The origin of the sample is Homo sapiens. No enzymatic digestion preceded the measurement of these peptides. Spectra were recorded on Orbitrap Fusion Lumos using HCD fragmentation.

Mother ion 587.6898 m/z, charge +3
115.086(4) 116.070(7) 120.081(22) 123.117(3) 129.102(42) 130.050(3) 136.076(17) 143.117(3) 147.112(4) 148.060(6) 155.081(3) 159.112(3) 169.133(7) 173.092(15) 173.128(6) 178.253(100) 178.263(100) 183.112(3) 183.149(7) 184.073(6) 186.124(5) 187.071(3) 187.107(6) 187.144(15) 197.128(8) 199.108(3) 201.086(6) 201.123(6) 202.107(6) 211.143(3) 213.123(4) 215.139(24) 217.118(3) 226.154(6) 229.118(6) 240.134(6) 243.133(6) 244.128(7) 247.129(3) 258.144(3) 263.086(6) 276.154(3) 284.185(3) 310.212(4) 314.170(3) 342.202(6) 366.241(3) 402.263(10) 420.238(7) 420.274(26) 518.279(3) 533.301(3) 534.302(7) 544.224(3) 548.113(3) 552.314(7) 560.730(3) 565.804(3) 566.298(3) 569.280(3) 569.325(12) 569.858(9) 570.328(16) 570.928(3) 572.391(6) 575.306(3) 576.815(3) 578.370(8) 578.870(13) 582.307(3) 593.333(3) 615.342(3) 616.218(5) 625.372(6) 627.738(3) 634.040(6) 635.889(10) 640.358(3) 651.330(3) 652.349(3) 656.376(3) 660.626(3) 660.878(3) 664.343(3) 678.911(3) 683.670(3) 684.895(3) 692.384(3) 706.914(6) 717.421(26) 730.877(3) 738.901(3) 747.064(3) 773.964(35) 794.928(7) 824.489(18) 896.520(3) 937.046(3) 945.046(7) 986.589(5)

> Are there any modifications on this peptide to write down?
No, none.

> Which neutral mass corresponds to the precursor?
Taking the proton mass 1.00728 off the m/z and then multiplying by 3 gives 1760.048 Da.

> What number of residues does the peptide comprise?
Peptide length = 15 residues.

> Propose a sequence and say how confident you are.
LTLYVGKKQLVEIEK
Confidence: almost certain
Other possibilities: n/a

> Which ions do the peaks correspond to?
147.112 y(1), 276.154 y(2), 518.279 y(4), 986.589 y(8), 635.889 y(11)^2, 717.421 y(12)^2, 773.964 y(13)^2, 824.489 y(14)^2, 215.139 b(2), 129.102 y(1)-H2O, 258.144 y(2)-H2O, 197.128 b(2)-H2O, 310.212 b(3)-H2O, 187.144 a(2), 342.202 int(LVE), 136.076 imm. Y